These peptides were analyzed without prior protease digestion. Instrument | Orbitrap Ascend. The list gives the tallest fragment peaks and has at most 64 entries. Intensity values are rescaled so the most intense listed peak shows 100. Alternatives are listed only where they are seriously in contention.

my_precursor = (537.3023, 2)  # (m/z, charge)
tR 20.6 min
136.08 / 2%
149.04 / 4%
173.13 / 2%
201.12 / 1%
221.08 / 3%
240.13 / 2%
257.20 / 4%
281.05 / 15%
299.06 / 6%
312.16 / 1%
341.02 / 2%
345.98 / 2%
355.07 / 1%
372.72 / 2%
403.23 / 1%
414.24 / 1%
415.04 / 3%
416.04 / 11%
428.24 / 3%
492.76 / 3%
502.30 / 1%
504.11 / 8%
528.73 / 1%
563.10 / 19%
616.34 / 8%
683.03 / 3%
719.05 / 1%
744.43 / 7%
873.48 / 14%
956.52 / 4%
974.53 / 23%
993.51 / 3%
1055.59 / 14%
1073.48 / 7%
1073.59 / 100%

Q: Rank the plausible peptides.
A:
#1 VTEKNVREV (confidence 99%)

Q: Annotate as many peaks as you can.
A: 403.23 (y3+) | 502.30 (y4+) | 616.34 (y5+) | 744.43 (y6+) | 372.72 (y6++) | 873.48 (y7+) | 974.53 (y8+) | 201.12 (b2+) | 414.24 (b7++) | 956.52 (b8+) | 428.24 (y7-H2O++) | 312.16 (b3-H2O+) | 173.13 (a2+) | 1073.59 (parent+)

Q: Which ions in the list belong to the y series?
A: y3, y4, y5, y6, y7 and y8.

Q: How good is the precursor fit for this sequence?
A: +2.2 ppm, based on a calculated m/z of 537.3011.